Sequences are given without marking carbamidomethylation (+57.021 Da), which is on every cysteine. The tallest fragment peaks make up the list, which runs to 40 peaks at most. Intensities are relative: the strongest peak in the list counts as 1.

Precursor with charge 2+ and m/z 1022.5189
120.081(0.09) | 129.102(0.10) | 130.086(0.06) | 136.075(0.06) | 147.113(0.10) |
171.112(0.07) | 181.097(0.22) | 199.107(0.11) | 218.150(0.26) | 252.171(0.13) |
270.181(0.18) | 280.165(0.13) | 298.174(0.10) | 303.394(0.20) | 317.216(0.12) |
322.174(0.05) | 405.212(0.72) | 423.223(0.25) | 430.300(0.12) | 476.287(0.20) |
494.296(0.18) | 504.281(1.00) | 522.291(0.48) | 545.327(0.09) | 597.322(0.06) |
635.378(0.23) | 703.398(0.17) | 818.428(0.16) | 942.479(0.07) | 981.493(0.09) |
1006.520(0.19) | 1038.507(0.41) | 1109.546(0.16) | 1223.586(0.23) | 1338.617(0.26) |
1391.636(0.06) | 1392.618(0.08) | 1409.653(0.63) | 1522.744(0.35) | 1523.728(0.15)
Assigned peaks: 147.11 (y1 +K); 218.15 (y2 +A); 317.22 (y3 +V); 430.30 (y4 +L); 545.33 (y5 +D); 703.40 (y7 +SA); 818.43 (y8 +D); 981.49 (y9 +Y); 1038.51 (y10 +G); 1109.55 (y11 +A); 1223.59 (y12 +N); 1338.62 (y13 +D); 1409.65 (y14 +A); 1522.74 (y15 +I); 322.17 (b3 +(pyro)-QLP); 423.22 (b4 +T); 522.29 (b5 +V); 635.38 (b6 +I); 1006.52 (b10); 129.10 (y1-H2O); 130.09 (y1-NH3); 1391.64 (y14-H2O); 1392.62 (y14-NH3); 405.21 (b4-H2O); 504.28 (b5-H2O); 494.30 (a5); 171.11 (internal VA); 181.10 (internal PT-H2O); 199.11 (internal PT); 280.17 (internal PTV-H2O); 298.17 (internal PTV); 597.32 (internal PTVIAD); 136.08 (immonium Y)
Likeliest peptide: (pyro)-QLPTVIADNAGYDSADLVAK
Assignment confidence: high, 99%
Molecular formula: C90H142N22O32 | Theoretical neutral mass: 2043.0161 Da | Matched intensity: 88% | Cleavages seen: 16 of 19 | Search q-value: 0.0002 | Protein: T-complex protein 1 subunit beta (CCT2, A0A2B4SR13) | Observed mass: 2043.023 Da

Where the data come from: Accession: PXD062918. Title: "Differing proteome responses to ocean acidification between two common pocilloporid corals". Sample source (organism): Stylophora pistillata. The study asks how two pocilloporid corals, Stylophora pistillata and Pocillopora damicornis, adjust their proteomes to ocean acidification. Colonies were kept for about two months in seawater at control (~480 ppm), moderate (~940 ppm) or high (~2800 ppm) pCO2, and whole-body tissue was analysed by label-free quantitative proteomics with three or more replicates per species and treatment. Recorded for this sample: material: whole body tissue; treatment: seawater pCO2 ~480 ppm (control); time: 62 days; medium: seawater at 28 C; method: Q Exactive HF, label-free. The sample was digested using trypsin. Fragment ions were generated by HCD.